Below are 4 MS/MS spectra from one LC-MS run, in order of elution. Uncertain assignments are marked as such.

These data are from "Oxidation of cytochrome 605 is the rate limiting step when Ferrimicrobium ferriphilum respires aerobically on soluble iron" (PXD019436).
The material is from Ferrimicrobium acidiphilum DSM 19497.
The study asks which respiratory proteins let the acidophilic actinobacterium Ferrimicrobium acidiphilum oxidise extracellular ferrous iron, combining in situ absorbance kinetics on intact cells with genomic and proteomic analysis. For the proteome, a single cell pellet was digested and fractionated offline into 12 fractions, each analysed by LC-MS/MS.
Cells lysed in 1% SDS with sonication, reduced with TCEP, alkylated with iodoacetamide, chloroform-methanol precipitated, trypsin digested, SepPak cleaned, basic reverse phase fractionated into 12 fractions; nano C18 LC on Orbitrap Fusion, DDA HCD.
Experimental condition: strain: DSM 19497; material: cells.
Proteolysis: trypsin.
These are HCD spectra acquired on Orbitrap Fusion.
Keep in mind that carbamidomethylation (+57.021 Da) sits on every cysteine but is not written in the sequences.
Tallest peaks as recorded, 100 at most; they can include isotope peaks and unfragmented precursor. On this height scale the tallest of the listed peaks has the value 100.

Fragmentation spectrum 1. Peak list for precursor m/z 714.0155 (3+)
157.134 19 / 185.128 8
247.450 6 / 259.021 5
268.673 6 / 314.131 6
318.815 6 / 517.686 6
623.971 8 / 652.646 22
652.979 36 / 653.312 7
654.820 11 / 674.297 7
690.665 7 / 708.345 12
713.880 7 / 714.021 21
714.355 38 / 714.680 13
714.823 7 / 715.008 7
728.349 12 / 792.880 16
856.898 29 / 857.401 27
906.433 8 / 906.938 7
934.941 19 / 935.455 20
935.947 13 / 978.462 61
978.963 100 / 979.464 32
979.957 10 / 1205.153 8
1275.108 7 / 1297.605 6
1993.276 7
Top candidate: ALSGVQQ(+0.98)FSHFQEHPDRR
Match confidence: 80%
Alternative assignments: ALSGVQ(+0.98)QFSHFQEHPDRR, 5%
Localization is not certain.
Assigned peaks for the leading candidate: 978.963: y16²⁺ 13C, 978.462: y16²⁺, 714.355: parent³⁺ 13C, 652.979: y16³⁺ 13C, 979.464: y16²⁺ 13C2, 856.898: y13²⁺, 857.401: y13²⁺ 13C, 652.646: y16³⁺, 714.021: parent³⁺, 157.134: a2, 934.941: y15²⁺, 792.880: y12²⁺, 708.345: parent-NH3³⁺, 728.349: y11²⁺, 654.820: y10²⁺, 979.957: y16²⁺ 13C3, 906.433: y14²⁺, 185.128: b2, 906.938: y14²⁺ 13C, 653.312: y16³⁺ 13C2

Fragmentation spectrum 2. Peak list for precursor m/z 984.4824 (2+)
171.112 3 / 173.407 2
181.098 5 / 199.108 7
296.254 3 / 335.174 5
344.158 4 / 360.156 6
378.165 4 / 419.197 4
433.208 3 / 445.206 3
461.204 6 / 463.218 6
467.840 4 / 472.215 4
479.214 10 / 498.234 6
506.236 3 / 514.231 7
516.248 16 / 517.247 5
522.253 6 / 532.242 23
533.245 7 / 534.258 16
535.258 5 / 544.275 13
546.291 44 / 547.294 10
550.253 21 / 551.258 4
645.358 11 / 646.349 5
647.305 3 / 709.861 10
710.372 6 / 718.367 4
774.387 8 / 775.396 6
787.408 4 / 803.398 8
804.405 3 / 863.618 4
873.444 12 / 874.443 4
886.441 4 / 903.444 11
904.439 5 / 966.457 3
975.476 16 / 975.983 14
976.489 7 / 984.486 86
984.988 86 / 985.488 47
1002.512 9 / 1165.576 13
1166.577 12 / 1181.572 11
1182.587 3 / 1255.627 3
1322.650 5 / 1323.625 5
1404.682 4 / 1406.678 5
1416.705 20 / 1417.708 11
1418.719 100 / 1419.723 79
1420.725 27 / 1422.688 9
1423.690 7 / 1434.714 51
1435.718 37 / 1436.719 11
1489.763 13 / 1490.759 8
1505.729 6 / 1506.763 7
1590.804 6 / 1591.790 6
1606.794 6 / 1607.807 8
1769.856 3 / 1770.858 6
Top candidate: unknown

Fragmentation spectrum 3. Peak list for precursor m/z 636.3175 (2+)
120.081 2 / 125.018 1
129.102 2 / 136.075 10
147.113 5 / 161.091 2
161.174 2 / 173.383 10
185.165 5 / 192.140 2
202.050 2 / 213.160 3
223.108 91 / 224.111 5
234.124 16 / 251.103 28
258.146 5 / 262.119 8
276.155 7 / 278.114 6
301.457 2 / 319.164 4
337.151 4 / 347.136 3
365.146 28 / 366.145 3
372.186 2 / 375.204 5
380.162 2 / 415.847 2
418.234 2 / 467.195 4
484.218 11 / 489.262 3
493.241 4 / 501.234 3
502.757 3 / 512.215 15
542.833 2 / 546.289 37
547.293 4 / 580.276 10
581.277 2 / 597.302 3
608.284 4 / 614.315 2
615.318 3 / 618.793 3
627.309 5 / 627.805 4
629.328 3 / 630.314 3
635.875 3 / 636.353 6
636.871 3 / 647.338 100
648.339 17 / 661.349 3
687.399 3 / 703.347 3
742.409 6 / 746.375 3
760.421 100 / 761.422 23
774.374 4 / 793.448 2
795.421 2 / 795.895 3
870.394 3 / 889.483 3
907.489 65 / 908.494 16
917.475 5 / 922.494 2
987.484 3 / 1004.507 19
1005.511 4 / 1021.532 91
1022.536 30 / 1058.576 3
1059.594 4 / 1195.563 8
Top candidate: SYNFLTGNVEK
Match confidence: 99%
Precursor mass error: +0.8 ppm
Intensity explained: 84%
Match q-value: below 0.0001
Specificity: one end was not made by the enzyme
Assigned peaks: 647.338: y6, 760.421: y7, 223.108: a2, 1021.532: y9, 907.489: y8, 546.289: y5, 1022.536: y9 13C, 365.146: b3, 251.103: b2, 761.422: y7 13C, 1004.507: y9-NH3, 648.339: y6 13C, 908.494: y8 13C, 234.124: internal NF-CO, 512.215: b4, 484.218: a4, 136.075: imm Y, 262.119: internal NF, 276.155: y2, 278.114: internal YN, 742.409: y7-H2O, 375.204: internal NFL, 627.309: parent-H2O²⁺, 224.111: a2 13C, 258.146: y2-H2O, 147.113: y1, 337.151: a3, 547.293: y5 13C, 1005.511: y9-NH3 13C, 629.328: y6-H2O, 502.757: y9-NH3²⁺, 347.136: b3-H2O, 889.483: y8-H2O, 489.262: y4, 630.314: y6-NH3, 372.186: internal TGNV, 129.102: y1-H2O, 120.081: imm F

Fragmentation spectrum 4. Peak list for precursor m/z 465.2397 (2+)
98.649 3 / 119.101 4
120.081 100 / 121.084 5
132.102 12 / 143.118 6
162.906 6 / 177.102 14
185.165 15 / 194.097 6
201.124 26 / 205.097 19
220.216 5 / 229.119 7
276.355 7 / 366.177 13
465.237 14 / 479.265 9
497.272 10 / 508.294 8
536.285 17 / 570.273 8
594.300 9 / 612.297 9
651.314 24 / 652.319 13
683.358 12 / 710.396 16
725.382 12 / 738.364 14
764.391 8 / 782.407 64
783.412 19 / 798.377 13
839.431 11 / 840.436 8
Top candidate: FGLDHLDL
Match confidence: 99%
Precursor mass error: -0.6 ppm
Intensity explained: 64%
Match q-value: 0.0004
Specificity: one end was not made by the enzyme
Assigned peaks: 120.081: imm F, 782.407: y7, 783.412: y7 13C, 205.097: b2, 177.102: a2, 465.237: parent²⁺, 798.377: b7, 366.177: internal LDH, 725.382: y6, 683.358: b6, 132.102: y1, 497.272: y4, 479.265: y4-H2O, 612.297: y5, 570.273: b5, 764.391: y7-H2O, 229.119: y2-H2O, 121.084: imm F 13C